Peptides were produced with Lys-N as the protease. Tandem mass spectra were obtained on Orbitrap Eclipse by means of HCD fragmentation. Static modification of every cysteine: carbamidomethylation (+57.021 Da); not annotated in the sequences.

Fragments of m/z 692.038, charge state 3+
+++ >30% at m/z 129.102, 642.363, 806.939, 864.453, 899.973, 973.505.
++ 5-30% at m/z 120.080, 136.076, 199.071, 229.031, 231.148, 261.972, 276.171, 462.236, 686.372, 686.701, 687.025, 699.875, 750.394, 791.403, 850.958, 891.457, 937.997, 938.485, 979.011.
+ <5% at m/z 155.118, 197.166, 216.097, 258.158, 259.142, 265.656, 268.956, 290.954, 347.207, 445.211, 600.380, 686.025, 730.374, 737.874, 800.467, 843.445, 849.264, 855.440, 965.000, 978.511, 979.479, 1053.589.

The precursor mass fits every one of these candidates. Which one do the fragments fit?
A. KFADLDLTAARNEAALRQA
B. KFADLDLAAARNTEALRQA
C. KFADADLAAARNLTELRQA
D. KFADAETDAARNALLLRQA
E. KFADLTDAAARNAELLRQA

Result: E, KFADLTDAAARNAELLRQA.

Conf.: 0.99
Peak identities: 120.080 = immonium F | 258.158 = b2-H2O | 259.142 = b2-NH3 | 276.171 = b2 | 347.207 = b3 | 445.211 = b4-NH3 | 462.236 = b4 | 600.380 = y5 | 642.363 = y12++ | 686.025 = parent-H2O+++ | 686.372 = parent-NH3+++ | 686.701 = parent-NH3+++ iso1 | 699.875 = y13++ | 737.874 = b14++ | 750.394 = y14++ | 791.403 = b7 | 800.467 = y7 | 806.939 = y15++ | 850.958 = b16++ | 855.440 = y16-H2O++ | 864.453 = y16++ | 891.457 = y17-NH3++ | 899.973 = y17++ | 965.000 = y18-NH3++ | 973.505 = y18++ | 1053.589 = y9-NH3